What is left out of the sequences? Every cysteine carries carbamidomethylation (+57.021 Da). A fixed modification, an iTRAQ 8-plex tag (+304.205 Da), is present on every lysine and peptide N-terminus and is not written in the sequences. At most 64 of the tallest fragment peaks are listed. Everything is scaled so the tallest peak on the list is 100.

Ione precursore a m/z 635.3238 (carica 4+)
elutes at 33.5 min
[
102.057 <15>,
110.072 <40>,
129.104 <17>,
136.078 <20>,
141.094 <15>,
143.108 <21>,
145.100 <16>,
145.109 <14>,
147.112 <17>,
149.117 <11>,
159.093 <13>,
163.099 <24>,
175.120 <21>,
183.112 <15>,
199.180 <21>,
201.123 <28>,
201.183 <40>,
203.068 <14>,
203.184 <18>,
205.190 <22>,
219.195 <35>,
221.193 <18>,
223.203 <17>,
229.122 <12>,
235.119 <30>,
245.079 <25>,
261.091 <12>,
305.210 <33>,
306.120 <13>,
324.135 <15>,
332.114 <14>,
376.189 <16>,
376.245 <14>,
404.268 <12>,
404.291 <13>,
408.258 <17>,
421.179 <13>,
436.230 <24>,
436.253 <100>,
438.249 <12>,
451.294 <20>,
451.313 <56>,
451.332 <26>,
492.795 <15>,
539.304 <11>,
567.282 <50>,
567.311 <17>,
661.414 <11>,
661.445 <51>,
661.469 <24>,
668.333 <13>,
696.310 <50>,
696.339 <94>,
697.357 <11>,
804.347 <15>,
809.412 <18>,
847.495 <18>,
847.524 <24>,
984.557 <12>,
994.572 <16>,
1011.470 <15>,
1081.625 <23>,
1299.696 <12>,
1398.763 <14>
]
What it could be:
* MMELSDEVMSPHGEPIK (0.99)
Calculated monoisotopic mass: 2537.2789 Da | Precursor error: -5.0 ppm | Intensity explained: 42% | Bonds covered: 12 of 16 | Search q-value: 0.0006 | Source protein: Guanylate cyclase soluble subunit alpha-1 (GUCY1A1, A0ABI7XZ10)
Matched peaks: 110.072 is H immonium, 305.210 is intact tag, 408.258 is a1, 421.179 is PHGE internal, 436.253 is b1, 451.313 is y1, 492.795 is y6++, 539.304 is a2, 567.282 is b2, 661.445 is y3, 668.333 is a3, 696.339 is b3, 809.412 is b4, 847.524 is y5, 984.557 is y6, 1011.470 is b6, 1081.625 is y7, 1299.696 is y9, 1398.763 is y10

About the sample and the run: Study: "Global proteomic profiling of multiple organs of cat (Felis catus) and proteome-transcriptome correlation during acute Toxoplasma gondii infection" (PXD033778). Source organism: Felis catus. Cats were orally infected with Toxoplasma gondii PRU cysts or given PBS, and six organs were harvested on day 7 post-infection. iTRAQ 8-plex proteomics compared infected and control cats in each organ. Recorded for this sample: time: 7 days post-infection. The protein sample was treated with trypsin for digestion. Analysis was carried out on TripleTOF 5600.